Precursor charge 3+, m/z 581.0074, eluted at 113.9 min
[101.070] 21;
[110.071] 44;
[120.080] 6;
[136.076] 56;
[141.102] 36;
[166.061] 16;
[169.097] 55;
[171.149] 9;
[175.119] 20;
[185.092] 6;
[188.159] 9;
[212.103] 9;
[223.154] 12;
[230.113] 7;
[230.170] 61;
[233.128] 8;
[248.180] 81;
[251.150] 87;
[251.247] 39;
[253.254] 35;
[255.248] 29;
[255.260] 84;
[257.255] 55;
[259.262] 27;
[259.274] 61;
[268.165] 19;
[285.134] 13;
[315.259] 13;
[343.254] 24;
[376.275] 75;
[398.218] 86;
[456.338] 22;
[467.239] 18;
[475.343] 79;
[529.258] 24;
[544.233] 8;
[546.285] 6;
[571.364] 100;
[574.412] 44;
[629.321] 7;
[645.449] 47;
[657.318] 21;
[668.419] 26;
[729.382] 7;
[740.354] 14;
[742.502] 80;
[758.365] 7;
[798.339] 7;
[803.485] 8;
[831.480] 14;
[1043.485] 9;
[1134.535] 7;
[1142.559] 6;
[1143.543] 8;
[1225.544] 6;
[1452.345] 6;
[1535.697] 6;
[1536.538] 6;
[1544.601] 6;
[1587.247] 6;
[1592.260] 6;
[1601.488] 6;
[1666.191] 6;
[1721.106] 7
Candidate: LHFMQTQIPAVVK[+229.1629]
Certainty: 0.99
Also possible: -
PTMs: a TMT 6/10/11-plex tag on K13
Monoisotopic mass: 1739.9959 Da
Backbone bonds with an ion: 10 of 12
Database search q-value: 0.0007
From protein: Ras GTPase-activating-like protein IQGAP1 (MGAL_10B071058, A0A8B6EJ05)
Location: 776-788
Species: Mytilus galloprovincialis
Observed mass: 1740.000 Da
Residues whose order the peaks leave open: L1-H2, Q7-I8
Identified fragments:
251.150: b(2)
398.218: b(3)
742.502: y(5)
475.343: y(2)
376.275: y(1)
230.170: cleaved tag
645.449: y(4)
574.412: y(3)
110.071: immonium H
529.258: b(4)
101.070: immonium Q
657.318: b(5)
268.165: int(PAV)
740.354: b(6)-H2O
223.154: a(2)
544.233: int(HFMQ)
629.321: a(5)
758.365: b(6)
120.080: immonium F

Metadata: The biological material was derived from Mytilus galloprovincialis. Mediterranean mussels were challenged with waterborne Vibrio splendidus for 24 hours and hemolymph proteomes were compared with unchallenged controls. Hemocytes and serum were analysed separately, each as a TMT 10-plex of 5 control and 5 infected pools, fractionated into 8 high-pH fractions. The sample: run type: fraction series; material: hemocytes; tmt mix: 5 control and 5 Vibrio splendidus infected pools; fraction: high pH fraction 7. Digestion of the proteins employed trypsin. Instrument for these spectra: LTQ Orbitrap Elite.